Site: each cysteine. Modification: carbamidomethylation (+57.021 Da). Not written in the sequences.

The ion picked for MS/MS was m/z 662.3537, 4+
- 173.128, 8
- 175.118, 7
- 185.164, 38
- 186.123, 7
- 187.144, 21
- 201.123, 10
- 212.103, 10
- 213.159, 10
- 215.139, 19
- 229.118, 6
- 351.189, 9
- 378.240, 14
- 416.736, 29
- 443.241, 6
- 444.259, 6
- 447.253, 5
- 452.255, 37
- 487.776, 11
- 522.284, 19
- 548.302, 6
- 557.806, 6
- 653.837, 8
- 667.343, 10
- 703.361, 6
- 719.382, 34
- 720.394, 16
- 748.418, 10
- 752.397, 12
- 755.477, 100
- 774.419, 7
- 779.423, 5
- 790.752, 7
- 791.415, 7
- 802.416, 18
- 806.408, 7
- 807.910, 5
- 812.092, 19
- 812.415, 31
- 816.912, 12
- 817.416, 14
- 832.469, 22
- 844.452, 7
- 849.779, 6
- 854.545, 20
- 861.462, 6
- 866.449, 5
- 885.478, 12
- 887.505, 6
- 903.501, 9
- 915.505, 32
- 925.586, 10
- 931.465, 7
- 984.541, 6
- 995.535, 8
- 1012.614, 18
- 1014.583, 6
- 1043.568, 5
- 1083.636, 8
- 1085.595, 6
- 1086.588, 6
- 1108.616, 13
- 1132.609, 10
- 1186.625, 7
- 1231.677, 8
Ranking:
1. VINDRFGIVEGLM(+15.99)TTVHSLTATQK (confidence 0.50)
2. VINDRFGIVEGLM(+15.99)TTVHSITATQK (confidence 0.50)
Neutral mass: 2645.386 Da
Matched peaks, assuming the first: a2 = 185.164, b2 = 213.159, y8^2 = 443.241, y4 = 447.253, y5 = 548.302, y12^2 = 667.343, y14-CH4SO^2 = 720.394, y7 = 748.418, y14^2 = 752.397, a7 = 774.419, b22^3 = 791.415, b7 = 802.416, y15-H2O^2 = 807.910, y22^3 = 812.092, y15^2 = 816.912, y15^2+i = 817.416, y23^3 = 849.779, y16^2 = 866.449, y8 = 885.478, a8 = 887.505, b8 = 915.505, y9 = 984.541, b9 = 1014.583, y10 = 1085.595, y11 = 1186.625

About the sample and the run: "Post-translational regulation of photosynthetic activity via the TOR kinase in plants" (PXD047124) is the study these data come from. The biological material was derived from Nicotiana benthamiana. The sample: material: leaf. Protease used: trypsin. Note that the data were acquired on Q Exactive with HCD fragmentation.